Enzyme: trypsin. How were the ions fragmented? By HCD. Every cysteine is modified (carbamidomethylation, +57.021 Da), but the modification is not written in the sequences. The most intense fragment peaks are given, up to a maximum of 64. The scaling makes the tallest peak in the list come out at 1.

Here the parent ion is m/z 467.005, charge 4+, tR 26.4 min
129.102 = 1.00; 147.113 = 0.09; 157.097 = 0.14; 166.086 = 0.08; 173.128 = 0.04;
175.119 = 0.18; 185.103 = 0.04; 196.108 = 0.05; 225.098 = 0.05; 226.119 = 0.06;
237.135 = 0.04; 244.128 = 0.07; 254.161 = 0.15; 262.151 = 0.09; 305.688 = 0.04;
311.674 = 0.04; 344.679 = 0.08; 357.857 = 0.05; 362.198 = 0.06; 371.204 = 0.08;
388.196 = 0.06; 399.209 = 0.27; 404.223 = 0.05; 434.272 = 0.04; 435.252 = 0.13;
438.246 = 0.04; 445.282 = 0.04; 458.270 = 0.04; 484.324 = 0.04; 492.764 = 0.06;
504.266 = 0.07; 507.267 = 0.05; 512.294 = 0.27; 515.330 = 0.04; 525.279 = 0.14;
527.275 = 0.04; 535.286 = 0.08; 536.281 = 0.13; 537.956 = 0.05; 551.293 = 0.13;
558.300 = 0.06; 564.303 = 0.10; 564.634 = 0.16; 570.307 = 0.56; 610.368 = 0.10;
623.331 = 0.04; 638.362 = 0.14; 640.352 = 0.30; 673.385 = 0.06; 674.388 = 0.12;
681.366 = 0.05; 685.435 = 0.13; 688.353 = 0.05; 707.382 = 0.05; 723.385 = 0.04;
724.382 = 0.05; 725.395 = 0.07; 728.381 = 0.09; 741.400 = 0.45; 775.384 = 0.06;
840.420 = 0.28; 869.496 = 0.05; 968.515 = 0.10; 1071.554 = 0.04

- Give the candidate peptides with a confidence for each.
  [+43.0058]-LPRPSSLSDKTQLHSR (almost certain, 99%)

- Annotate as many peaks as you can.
  129.102 -> a1+, 570.307 -> y15+++, 741.400 -> y6+, 640.352 -> y5+, 512.294 -> y4+, 399.209 -> y3+, 175.119 -> y1+, 564.634 -> b15+++ iso1, 254.161 -> int PR, 638.362 -> int PRPSSL, 525.279 -> int PRPSS, 157.097 -> b1+, 435.252 -> y7++, 536.281 -> y9++, 564.303 -> b15+++, 728.381 -> y13++, 262.151 -> y2+, 535.286 -> b14+++, 371.204 -> y6++, 244.128 -> int DK, 725.395 -> b13-NH3++, 492.764 -> y8++, 362.198 -> y6-H2O++, 357.857 -> y9+++, 225.098 -> int HS, 869.496 -> y7+, 681.366 -> b6+, 537.956 -> y14+++, 527.275 -> y9-H2O++, 623.331 -> y5-NH3+, 438.246 -> int PRPS, 723.385 -> y6-H2O+, 311.674 -> y5-H2O++, 1071.554 -> y9+

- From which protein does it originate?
  Fermitin family homolog 3 (FERMT3, Q86UX7), residues 213 to 228.

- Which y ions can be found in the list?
  y1, y2, y3, y4, y5, y6, y7, y8, y9, y13, y14 and y15.

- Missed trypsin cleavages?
  Yes: after K10 (1 in all).

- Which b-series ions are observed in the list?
  b1, b6, b14 and b15.